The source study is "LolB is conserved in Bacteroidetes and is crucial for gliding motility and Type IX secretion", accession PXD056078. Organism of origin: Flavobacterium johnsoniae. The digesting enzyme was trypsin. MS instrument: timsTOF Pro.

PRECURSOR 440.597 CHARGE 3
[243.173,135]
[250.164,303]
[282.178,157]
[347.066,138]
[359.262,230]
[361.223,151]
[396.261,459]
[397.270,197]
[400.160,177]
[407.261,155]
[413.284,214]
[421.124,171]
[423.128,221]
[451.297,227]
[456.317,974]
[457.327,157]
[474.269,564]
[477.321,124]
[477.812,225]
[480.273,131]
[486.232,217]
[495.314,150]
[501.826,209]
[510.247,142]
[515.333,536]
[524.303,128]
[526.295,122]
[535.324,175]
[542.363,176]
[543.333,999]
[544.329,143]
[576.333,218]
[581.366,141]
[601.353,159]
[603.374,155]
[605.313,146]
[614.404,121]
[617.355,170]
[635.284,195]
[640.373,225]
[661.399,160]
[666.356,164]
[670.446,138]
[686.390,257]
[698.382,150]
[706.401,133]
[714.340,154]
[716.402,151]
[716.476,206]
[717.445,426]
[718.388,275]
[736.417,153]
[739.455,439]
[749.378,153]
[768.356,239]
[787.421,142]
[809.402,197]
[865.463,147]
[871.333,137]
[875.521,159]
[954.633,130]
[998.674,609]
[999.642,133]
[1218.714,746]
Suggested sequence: TGYPK[Carbamidomethyl]LFPVLK
Chance of being right: 85%
Modified residues: carbamidomethylation on K5 | Explained intensity: 18% | Cleavages seen: 6 of 10 | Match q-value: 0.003 | Measured neutral mass: 1318.769 Da | Residues whose order the peaks leave open: Y3-P4, L6-F7, V9-K11
Annotated peaks:
243.173	y2-NH3
359.262	y3
451.297	y7²⁺
456.317	y4
581.366	y9²⁺
601.353	y10-NH3²⁺
716.476	y6
1218.714	y10